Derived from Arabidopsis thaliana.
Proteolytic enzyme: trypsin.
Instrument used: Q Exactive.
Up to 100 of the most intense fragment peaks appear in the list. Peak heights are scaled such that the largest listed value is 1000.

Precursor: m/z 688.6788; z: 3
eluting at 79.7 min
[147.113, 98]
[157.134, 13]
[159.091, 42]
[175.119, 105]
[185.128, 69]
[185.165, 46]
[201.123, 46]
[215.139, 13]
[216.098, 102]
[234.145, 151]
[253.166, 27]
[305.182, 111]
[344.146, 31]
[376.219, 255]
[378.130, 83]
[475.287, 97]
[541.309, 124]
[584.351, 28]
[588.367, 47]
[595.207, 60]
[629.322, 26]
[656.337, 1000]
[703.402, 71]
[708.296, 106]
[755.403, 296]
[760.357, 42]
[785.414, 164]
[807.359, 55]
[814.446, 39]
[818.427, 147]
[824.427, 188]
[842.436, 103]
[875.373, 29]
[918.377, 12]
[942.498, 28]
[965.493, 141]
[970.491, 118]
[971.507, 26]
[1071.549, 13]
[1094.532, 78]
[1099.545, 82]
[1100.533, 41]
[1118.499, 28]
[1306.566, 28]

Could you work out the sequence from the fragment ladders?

A precursor at m/z 688.6788 with charge 3+ means a neutral mass of 2063.015 Da.

y ions: C-terminus first, starting mass water plus a proton (19.018):
y1 147.113: +128.095 = K
y2 234.145: +87.032 = S
y3 305.182: +71.037 = A
y4 376.219: +71.037 = A
y5 475.287: +99.068 = V
y6 588.367: +113.080 = L/I
y7 703.402: +115.035 = D
y8 818.427: +115.025 = D
y9 965.493: +147.066 = F
y10 1094.532: +129.039 = E
Subtract the last y ion from the whole peptide (MH+): 969.49 = an unresolved gap

b ladder from the N-terminus, baseline proton = 1.007:
b? 541.309: +540.302 = an unresolved gap
b? 656.337: +115.028 = D
b? 755.403: +99.066 = V
b? 842.436: +87.033 = S
b? 970.491: +128.055 = Q
b? 1099.545: +129.054 = E

Together the steps give [gap 540.302]DVSQEFDDLVAASK, with each open stretch written as its mass. Leu and Ile weigh the same, so both are written L.

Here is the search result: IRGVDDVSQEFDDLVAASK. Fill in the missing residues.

540.302 = IRGVD (calculated 540.302)
The peptide's calculated mass is 2063.017 Da.

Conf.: secure
Annotation: 147.11 y1 | 234.15 y2 | 305.18 y3 | 376.22 y4 | 475.29 y5 | 588.37 y6 | 703.40 y7 | 818.43 y8 | 965.49 y9 | 1094.53 y10 | 541.31 b5 | 656.34 b6 | 755.40 b7 | 842.44 b8 | 970.49 b9 | 1099.55 b10 | 253.17 b2-NH3 | 824.43 b8-H2O | 814.45 a8 | 942.50 a9 | 1071.55 a10 | 216.10 SQ internal | 344.15 DDL internal | 378.13 FDD internal